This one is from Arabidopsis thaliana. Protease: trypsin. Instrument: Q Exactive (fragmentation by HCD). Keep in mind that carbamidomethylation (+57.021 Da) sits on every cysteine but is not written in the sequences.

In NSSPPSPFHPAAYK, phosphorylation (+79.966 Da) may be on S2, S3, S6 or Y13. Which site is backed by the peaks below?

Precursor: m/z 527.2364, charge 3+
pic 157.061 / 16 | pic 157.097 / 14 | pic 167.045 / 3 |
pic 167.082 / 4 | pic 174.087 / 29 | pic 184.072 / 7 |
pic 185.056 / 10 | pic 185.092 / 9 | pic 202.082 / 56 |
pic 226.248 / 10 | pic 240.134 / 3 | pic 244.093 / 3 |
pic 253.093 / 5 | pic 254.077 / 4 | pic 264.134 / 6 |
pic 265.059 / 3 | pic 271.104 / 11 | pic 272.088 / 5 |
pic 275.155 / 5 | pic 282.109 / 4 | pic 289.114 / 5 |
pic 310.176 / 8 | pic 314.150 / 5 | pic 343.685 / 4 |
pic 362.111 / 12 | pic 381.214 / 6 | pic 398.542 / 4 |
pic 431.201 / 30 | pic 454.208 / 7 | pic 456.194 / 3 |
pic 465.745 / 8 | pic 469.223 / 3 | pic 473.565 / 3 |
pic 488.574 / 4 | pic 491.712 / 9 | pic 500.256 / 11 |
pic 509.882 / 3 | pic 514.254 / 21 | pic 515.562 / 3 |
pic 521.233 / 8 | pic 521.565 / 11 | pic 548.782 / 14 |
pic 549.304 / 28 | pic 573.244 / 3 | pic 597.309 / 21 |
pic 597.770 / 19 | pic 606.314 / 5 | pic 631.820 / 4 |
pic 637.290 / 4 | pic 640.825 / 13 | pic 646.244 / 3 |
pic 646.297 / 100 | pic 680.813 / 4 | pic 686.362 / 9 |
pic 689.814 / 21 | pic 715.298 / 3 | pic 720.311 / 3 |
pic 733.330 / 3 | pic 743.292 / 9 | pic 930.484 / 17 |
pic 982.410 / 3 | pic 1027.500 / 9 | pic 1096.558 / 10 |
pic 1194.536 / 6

The peptide is NSSPPS[Phospho]PFHPAAYK, with the modification on S6. The modification must be on S6, not on S3, to fit y10²⁺ at 597.770, y11²⁺ at 646.297 and y10 at 1194.536. Take b2 at 202.082, y11²⁺ at 646.297 and y12²⁺ at 689.814: this evidence fits S6 and not S2. Checked against y5 at 549.304, y6 at 686.362 and y8 at 930.484: S6 fits, no fit for Y13.

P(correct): 99%
Ions assigned: 310.18 is y2 +YK | 381.21 is y3 +A | 549.30 is y5 +PA | 275.16 is y5²⁺ | 686.36 is y6 +H | 343.69 is y6²⁺ | 930.48 is y8 +PF | 465.75 is y8²⁺ | 1194.54 is y10 +PS[Phospho] | 597.77 is y10²⁺ | 646.30 is y11²⁺ +P | 431.20 is y11³⁺ | 689.81 is y12²⁺ +S | 733.33 is y13²⁺ +S | 202.08 is b2 +NS | 289.11 is b3 +S | 500.26 is y9-H3PO4²⁺ | 1096.56 is y10-H3PO4 | 548.78 is y10-H3PO4²⁺ | 597.31 is y11-H3PO4²⁺ | 637.29 is y11-H2O²⁺ | 640.83 is y12-H3PO4²⁺ | 680.81 is y12-H2O²⁺ | 184.07 is b2-H2O | 185.06 is b2-NH3 | 271.10 is b3-H2O | 272.09 is b3-NH3 | 174.09 is a2 | 521.23 is prec-H2O³⁺ | 521.57 is prec-NH3³⁺ | 157.10 is int SP-CO | 167.08 is int SP-H2O | 185.09 is int SP | 240.13 is int PAA | 265.06 is int PS[Phospho] | 362.11 is int PPS[Phospho] | 743.29 is int PPS[Phospho]PFH